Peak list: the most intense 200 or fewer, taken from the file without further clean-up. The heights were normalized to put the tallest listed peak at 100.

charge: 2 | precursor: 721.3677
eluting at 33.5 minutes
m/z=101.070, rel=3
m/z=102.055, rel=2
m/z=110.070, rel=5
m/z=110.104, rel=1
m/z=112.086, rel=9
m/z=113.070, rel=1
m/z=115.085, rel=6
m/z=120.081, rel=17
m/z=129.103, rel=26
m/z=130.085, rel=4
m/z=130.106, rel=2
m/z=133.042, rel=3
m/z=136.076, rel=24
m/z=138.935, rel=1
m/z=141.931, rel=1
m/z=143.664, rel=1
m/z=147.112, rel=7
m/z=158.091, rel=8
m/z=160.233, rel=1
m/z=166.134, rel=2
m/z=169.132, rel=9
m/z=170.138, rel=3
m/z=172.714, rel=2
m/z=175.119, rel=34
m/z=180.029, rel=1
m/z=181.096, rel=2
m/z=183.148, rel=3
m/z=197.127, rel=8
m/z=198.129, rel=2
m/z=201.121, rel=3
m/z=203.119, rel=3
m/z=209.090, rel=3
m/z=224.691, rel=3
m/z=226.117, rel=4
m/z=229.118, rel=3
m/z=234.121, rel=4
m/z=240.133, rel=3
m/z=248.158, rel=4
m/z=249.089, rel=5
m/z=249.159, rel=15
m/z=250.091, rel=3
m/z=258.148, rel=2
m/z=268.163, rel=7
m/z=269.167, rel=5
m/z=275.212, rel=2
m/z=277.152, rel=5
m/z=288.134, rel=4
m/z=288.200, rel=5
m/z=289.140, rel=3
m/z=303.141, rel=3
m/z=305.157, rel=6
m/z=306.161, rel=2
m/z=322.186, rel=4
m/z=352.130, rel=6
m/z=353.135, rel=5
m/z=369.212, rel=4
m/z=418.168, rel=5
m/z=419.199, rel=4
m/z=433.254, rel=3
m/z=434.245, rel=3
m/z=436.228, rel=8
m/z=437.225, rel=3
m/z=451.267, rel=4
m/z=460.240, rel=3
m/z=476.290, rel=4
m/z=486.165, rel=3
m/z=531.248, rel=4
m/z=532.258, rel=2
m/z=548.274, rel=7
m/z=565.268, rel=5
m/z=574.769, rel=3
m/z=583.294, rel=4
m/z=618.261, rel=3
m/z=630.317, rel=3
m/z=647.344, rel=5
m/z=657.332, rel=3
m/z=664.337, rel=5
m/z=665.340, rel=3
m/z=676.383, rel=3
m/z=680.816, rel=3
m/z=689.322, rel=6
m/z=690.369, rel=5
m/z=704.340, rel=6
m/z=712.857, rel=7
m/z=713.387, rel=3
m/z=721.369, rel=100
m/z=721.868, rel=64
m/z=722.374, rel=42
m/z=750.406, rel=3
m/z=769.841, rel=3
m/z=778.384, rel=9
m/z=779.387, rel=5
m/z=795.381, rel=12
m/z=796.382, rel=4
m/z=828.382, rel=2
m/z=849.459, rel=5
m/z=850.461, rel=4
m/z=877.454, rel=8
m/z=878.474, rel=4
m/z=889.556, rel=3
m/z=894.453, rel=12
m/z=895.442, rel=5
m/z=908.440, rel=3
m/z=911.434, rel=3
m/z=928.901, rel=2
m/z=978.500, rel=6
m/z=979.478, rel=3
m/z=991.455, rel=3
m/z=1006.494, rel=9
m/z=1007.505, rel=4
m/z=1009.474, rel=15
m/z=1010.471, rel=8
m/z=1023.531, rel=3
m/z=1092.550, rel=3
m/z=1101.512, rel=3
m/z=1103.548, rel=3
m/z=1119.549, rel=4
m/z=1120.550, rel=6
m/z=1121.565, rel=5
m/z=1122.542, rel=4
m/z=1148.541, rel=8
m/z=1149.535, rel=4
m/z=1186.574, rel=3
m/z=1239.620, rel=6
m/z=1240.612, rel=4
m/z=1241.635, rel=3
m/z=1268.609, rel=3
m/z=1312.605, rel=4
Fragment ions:
- y1 +R, 175.12
- y2 +F, 322.19
- y3 +N, 436.23
- y4 +E, 565.27
- y5 +V, 664.34
- y6 +M, 795.38
- y7 +V, 894.45
- y8 +D, 1009.47
- y9++ +R, 583.29
- b2 +LY, 277.15
- b3 +R, 433.25
- b4 +D, 548.27
- b5 +V, 647.34
- b6 +M, 778.38
- b7 +V, 877.45
- b8 +E, 1006.49
- b9 +N, 1120.55
- y1-NH3, 158.09
- y2-NH3, 305.16
- y3-NH3, 419.20
- y8-H2O, 991.46
- y9-NH3, 1148.54
- y9-NH3++, 574.77
- b4-NH3, 531.25
- b5-NH3, 630.32
- a2, 249.16
- a7, 849.46
- a8, 978.50
- a9, 1092.55
- p-NH3++, 712.86
- VE-CO internal, 201.12
- VE internal, 229.12
- immonium E, 102.06
- immonium R-NH3, 112.09
- immonium F, 120.08
- immonium Y, 136.08
- y2-NH3 13C, 306.16
- y5 13C, 665.34
- b6 13C, 779.39
- y6 13C, 796.38
- a7 13C, 850.46
- b8 13C, 1007.51
- y8 13C, 1010.47
- y9-NH3 13C, 1149.54
Interpretation: LYRDVMVENFR
Match confidence: 99%
Mods: none; Monoisotopic mass: 1440.7184 Da; Error: +1.7 ppm; Precursor neutral mass: 1440.721 Da; Residues whose order the peaks leave open: L1-Y2

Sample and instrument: Conditions of this sample: run type: standard. The peptide ions were fragmented by HCD. Source: synthetic peptides.